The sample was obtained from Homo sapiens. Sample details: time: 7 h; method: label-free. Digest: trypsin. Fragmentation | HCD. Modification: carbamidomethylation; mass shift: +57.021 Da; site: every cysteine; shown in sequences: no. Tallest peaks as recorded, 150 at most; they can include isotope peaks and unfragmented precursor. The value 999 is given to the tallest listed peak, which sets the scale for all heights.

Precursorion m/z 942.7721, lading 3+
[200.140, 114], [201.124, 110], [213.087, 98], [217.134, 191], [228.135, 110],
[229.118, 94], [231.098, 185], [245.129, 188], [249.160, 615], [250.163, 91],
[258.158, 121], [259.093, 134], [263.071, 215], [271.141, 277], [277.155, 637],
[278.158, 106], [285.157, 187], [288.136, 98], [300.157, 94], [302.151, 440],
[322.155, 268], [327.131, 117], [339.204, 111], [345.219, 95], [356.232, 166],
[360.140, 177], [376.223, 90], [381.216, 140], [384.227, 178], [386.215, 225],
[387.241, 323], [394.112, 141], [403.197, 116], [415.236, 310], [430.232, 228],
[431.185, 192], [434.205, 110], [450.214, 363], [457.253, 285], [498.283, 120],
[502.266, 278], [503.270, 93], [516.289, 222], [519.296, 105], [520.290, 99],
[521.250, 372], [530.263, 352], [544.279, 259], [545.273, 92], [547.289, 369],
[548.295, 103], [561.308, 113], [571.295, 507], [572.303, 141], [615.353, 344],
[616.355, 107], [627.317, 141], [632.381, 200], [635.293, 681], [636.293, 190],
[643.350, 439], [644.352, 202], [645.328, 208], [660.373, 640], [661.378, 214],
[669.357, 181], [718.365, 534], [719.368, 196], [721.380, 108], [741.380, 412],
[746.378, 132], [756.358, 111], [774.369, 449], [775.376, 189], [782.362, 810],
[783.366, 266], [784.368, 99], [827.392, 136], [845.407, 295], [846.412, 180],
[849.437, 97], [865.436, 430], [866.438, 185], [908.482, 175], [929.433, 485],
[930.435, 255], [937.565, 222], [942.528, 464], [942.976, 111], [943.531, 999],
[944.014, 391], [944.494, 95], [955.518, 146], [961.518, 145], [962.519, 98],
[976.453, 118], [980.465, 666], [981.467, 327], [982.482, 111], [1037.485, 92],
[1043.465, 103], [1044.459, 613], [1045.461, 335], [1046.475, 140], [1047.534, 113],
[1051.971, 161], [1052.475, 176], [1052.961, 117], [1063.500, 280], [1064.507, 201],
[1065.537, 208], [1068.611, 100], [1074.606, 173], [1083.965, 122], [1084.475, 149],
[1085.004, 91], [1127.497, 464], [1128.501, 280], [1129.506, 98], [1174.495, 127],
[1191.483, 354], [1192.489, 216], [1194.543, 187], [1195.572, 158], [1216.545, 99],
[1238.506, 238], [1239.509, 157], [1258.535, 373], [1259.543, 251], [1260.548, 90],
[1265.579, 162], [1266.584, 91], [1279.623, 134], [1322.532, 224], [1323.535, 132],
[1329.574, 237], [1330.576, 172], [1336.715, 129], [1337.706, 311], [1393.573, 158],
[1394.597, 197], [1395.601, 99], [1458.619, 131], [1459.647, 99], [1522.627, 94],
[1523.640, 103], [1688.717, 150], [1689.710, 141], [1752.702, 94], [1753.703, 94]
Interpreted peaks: y2 +M[Oxidation]R 322.155, y3 +Q 450.214, y4 +A 521.250, y5 +N 635.293, y6 +F 782.362, y7 +F 929.433, y8 +D 1044.459, y10 +MM[Oxidation] 1322.532, y11 +A 1393.573, y12 +E 1522.627, y14 +TE 1752.702, y18²⁺ 1083.965, b2 +LY 277.155, b3 +V 376.223, b5 +GN 547.289, b6 +I 660.373, b9 +PFG 961.518, b10 +I 1074.606, y2-CH4SO 258.158, y3-CH4SO 386.215, y4-CH4SO 457.253, y5-CH4SO 571.295, y6-CH4SO 718.365, y7-CH4SO 865.436, y8-CH4SO 980.465, y9-CH4SO 1127.497, y10-CH4SO 1258.535, y11-CH4SO 1329.574, y12-CH4SO 1458.619, y14-CH4SO 1688.717, y18-CH4SO²⁺ 1051.971, b4-H2O 415.236, b5-NH3 530.263, b6-NH3 643.350, b9-NH3 944.494, a2 249.160, a5 519.296, a6 632.381, int VGN 271.141, int GNI 285.157, int PFG 302.151, int TEE 360.140, int VGNI 384.227, int MM[Oxidation]D 394.112, int YVGN 434.205, int PFGITE 645.328, a2 13C 250.163, b2 13C 278.158, b5 13C 548.295, y5-CH4SO 13C 572.303, y5 13C 636.293, b6-NH3 13C 644.352, b6 13C 661.378, y6-CH4SO 13C 719.368, y6 13C 783.366, y6 13C2 784.368, y7-CH4SO 13C 866.438, y7 13C 930.435, b9 13C 962.519, y8-CH4SO 13C 981.467, y8 13C 1045.461, y18-CH4SO²⁺ 13C 1052.475, y18²⁺ 13C 1084.475, y9-CH4SO 13C 1128.501, y9-CH4SO 13C2 1129.506, y10-CH4SO 13C 1259.543, y10-CH4SO 13C2 1260.548, y10 13C 1323.535, y11-CH4SO 13C 1330.576, y12 13C 1523.640, y14-CH4SO 13C 1689.710, y14 13C 1753.703
Rank 1: LYVGNIPFGITEEAMM[Oxidation]DFFNAQM[Oxidation]R, fairly confident, 95%
Molecular formula: C126H188N30O38S3
Calculated mass: 2825.2863 Da
Error: +2.9 ppm
Share of listed intensity explained: 57%
Bond coverage: 16 of 23
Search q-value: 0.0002
Residues whose order the peaks leave open: L1-Y2, G4-N5, P7-G9, T11-E12, M15-M16, M23-R24